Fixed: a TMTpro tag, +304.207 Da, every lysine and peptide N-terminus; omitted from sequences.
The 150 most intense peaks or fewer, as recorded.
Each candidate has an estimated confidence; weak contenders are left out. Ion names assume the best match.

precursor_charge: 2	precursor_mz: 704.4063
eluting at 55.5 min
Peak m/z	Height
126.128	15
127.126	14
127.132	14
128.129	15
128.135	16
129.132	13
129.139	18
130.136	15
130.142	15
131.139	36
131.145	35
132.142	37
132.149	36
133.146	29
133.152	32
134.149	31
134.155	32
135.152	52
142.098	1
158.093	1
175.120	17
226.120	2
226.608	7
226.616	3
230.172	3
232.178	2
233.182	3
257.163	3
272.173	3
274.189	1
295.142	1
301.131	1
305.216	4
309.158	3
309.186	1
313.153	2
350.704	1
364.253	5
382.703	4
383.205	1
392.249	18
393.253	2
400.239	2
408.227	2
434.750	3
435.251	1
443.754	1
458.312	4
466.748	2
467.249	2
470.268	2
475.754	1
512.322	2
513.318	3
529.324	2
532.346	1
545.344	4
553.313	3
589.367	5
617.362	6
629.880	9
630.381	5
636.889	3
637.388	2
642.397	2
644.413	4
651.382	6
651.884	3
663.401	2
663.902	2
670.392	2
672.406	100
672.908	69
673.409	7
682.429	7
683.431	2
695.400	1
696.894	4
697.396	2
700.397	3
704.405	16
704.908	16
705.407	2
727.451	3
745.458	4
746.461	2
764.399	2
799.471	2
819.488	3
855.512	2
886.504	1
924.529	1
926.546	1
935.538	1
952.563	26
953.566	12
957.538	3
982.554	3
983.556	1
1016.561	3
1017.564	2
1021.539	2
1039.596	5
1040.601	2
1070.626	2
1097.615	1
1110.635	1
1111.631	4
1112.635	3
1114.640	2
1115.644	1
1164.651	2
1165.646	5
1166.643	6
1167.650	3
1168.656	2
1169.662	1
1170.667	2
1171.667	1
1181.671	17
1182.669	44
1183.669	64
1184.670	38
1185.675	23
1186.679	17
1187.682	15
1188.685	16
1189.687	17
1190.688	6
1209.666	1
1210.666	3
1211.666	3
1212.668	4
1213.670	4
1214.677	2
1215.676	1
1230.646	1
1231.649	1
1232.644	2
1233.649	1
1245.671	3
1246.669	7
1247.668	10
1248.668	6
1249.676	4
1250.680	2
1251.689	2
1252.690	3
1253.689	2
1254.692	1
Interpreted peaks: reporter 126.128, reporter 127.126, reporter 127.132, reporter 128.129, reporter 128.135, reporter 129.132, reporter 129.139, reporter 130.136, reporter 130.142, reporter 131.139, reporter 131.145, reporter 132.142, reporter 132.149, reporter 133.146, reporter 133.152, reporter 134.149, reporter 134.155, reporter 135.152, y_1-NH3 158.093, y_1 175.120, y_2-NH3 257.163, y_2 274.189, whole tag 305.216, a_1 364.253, b_1 392.249, b_1 isotope 393.253, y_4 458.312, y_5 545.344, a_3 589.367, b_3 617.362, y_6 644.413, parent-CH4SO++ 672.406, parent-CH4SO++ isotope 672.908, parent-CH4SO++ 2nd isotope 673.409, parent-H2O++ 695.400, b_4-CH4SO 700.397, parent++ 704.405, parent++ isotope 704.908, parent++ 2nd isotope 705.407, y_7-CH4SO 727.451, b_4 764.399, b_5-CH4SO 799.471, y_8-CH4SO 855.512, b_6-CH4SO 886.504, y_9-CH4SO 952.563, y_9-CH4SO isotope 953.566, b_7-CH4SO 957.538, y_9 1016.561, y_9 isotope 1017.564, b_7 1021.539, b_8-CH4SO 1070.626
Proposed peptide: SPQM[Oxidation]VSAIVR
Est. probability: 90%
Theoretical neutral mass: 1406.7876 Da; Error: +7.4 ppm; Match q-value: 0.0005; Organism: Mus musculus; Stretches of unproven order: P2-Q3

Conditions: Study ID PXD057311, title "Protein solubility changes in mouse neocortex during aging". Organism of origin: Mus musculus. Recorded for this sample: run type: fraction series; material: neocortex; fraction: basic pH fraction 64. Proteins were proteolysed with trypsin. Precursors were fragmented using HCD; instrument: Orbitrap Exploris 480.